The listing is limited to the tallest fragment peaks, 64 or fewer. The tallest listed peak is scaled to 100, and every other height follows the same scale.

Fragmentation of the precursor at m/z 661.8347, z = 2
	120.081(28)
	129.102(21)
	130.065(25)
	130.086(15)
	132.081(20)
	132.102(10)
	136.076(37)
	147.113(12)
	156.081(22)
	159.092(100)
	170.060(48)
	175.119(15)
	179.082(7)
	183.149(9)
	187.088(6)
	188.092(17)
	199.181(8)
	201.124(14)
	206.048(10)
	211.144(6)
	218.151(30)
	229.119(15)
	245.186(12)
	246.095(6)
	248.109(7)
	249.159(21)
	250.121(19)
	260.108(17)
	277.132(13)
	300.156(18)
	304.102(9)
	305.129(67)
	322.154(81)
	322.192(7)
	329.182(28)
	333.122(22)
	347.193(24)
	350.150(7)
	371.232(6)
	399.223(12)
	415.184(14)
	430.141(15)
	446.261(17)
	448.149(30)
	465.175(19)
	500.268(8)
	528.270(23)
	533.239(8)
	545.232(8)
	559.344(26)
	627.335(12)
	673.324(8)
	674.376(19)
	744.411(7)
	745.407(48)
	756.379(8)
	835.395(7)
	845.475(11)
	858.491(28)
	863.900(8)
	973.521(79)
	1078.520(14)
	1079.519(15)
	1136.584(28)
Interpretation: WYDIADLVEAK
Assignment confidence: confident
Alternatives: none
Molecular formula: C62H91N13O19 | Calculated monoisotopic mass: 1321.6554 Da | Precursor error: -0.4 ppm | Matched intensity: 53% | Protein's organism: Mus musculus
Ions assigned:
  159.092 immonium W
  322.154 a_2
  973.521 y_9
  745.407 y_7
  136.076 immonium Y
  218.151 y_2
  858.491 y_8
  329.182 y_3-H2O
  1136.584 y_10
  559.344 y_5
  347.193 y_3
  129.102 y_1-H2O
  674.376 y_6
  465.175 b_3
  300.156 internal DIA
  446.261 y_4
  130.086 y_1-NH3
  229.119 internal DI
  415.184 internal DIAD
  201.124 y_2-NH3
  147.113 y_1
  399.223 internal ADLV
  350.150 b_2

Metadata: Source organism: Mus musculus. The sample: material: bone marrow-derived macrophages; genotype: wild type; treatment: LPS plus ATP; dose: LPS 500 ng/mL, ATP 5 mM; extract: anti-ASC immunoprecipitation. Protease used: trypsin. Which instrument and fragmentation? Q Exactive HF and HCD.